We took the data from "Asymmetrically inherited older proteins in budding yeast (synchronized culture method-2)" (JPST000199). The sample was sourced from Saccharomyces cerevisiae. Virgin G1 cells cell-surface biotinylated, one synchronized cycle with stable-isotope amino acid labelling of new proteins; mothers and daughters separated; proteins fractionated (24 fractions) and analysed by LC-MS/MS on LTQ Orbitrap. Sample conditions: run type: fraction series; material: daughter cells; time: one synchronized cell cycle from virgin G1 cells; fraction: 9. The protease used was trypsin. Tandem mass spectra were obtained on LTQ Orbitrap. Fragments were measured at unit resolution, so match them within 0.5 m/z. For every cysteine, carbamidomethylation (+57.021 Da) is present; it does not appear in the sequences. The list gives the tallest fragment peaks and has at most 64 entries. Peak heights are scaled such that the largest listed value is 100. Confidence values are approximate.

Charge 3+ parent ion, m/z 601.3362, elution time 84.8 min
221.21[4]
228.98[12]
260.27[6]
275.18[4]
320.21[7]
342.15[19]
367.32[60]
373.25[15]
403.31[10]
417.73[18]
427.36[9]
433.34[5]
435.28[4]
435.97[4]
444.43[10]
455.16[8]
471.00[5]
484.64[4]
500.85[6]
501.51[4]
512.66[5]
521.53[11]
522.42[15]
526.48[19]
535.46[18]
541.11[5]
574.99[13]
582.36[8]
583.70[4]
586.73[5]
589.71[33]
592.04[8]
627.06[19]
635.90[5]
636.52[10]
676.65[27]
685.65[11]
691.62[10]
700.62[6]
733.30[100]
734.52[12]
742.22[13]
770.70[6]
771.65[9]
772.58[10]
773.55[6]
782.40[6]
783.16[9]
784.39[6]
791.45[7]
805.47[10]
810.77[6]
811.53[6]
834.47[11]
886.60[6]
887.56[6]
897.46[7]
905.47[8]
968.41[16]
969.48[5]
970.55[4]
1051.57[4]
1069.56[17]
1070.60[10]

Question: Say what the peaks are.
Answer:
522.42 → y4
733.30 → y6 +PN
367.32 → y6++
834.47 → y7 +T
417.73 → y7++
905.47 → y8 +A
635.90 → y11++ +HDI
685.65 → y12++ +V
742.22 → y13++ +I
791.45 → y14++ +V
221.21 → b2 +YG
320.21 → b3 +V
433.34 → b4 +I
897.46 → b8
968.41 → b9 +A
1069.56 → b10 +T
535.46 → b10++
583.70 → b11++ +P
444.43 → y8-H2O++
627.06 → y11-H2O++
1051.57 → b10-H2O
526.48 → b10-H2O++
574.99 → b11-H2O++
969.48 → b9 isotope
1070.60 → b10 isotope

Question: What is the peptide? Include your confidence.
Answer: {"YGVIVHDIATPNLIDR(+6)": "99%"}

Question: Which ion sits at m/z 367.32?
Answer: The peak at m/z 367.32 is the ion y6++, which here means the last 6 residues (PNLIDR), charge 2+.

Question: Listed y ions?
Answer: y4, y6, y7, y8, y11, y12, y13 and y14.